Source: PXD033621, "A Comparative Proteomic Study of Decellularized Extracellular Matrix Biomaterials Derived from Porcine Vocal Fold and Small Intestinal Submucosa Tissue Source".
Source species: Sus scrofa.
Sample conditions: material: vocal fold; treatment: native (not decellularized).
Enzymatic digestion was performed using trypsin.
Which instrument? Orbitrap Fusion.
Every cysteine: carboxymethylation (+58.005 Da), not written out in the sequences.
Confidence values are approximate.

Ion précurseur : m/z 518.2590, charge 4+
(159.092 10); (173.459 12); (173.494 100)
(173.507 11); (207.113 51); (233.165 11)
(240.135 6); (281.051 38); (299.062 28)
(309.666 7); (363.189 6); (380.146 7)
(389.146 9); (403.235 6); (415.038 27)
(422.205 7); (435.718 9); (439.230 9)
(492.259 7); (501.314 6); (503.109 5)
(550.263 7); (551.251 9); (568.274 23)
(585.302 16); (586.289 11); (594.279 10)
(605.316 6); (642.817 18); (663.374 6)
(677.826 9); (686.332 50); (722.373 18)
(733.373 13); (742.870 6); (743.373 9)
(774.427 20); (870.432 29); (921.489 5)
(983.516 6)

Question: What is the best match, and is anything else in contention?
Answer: EKAQELSDWIHQLESEK [0.99]

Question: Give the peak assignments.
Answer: 363.189: y3+ +SEK; 605.316: y5+ +LE; 733.373: y6+ +Q; 870.432: y7+ +H; 435.718: y7++; 983.516: y8+ +I; 492.259: y8++; 585.302: y9++ +W; 642.817: y10++ +D; 686.332: y11++ +S; 742.870: y12++ +L; 586.289: b5+; 677.826: y11-NH3++; 240.135: b2-H2O+; 439.230: b4-H2O+; 568.274: b5-H2O+; 389.146: int SDW; 159.092: immonium W; 743.373: y12++ 13C

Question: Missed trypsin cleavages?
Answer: 1 found, after K2.

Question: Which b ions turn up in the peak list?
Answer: b5.